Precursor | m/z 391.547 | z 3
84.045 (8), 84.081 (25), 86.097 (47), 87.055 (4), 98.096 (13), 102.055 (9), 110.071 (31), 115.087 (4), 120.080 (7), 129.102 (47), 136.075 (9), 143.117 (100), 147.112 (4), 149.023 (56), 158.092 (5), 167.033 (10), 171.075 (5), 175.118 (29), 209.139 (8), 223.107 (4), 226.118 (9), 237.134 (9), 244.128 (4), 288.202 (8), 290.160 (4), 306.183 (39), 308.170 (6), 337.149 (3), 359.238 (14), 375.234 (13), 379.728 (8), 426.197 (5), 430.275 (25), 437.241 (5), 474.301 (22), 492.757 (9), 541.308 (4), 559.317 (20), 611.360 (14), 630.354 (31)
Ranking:
1. [+57.0215]-LEDKAEAALR: 0.60
2. LE[+57.0215]DKAEAALR: 0.10
Measured neutral mass: 1171.619 Da
Assignments under the best match:
84.045 8 Imm-E-18
84.081 25 Imm-K-17
86.097 47 Imm-L/I
87.055 4 ?
98.096 13 ?
102.055 9 Imm-E
110.071 31 ?
115.087 4 ?
120.080 7 ?
129.102 47 ?
136.075 9 ?
143.117 100 a1
147.112 4 ?
149.023 56 ?
158.092 5 y1-17
167.033 10 ?
171.075 5 ?
175.118 29 y1
209.139 8 ?
223.107 4 ?
226.118 9 ?
237.134 9 ?
244.128 4 int. DK
288.202 8 y2
290.160 4 ?
306.183 39 ?
308.170 6 ?
337.149 3 ?
359.238 14 y3
375.234 13 ?
379.728 8 y7^2
426.197 5 ?
430.275 25 y4
437.241 5 y8^2
474.301 22 ?
492.757 9 y9-18^2
541.308 4 y5-18
559.317 20 y5
611.360 14 ?
630.354 31 y6

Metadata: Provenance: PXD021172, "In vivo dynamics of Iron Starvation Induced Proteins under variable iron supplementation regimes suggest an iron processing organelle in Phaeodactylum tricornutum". Sample organism: Phaeodactylum tricornutum. The proteins underwent trypsin digestion. Spectrometer: Q Exactive Plus.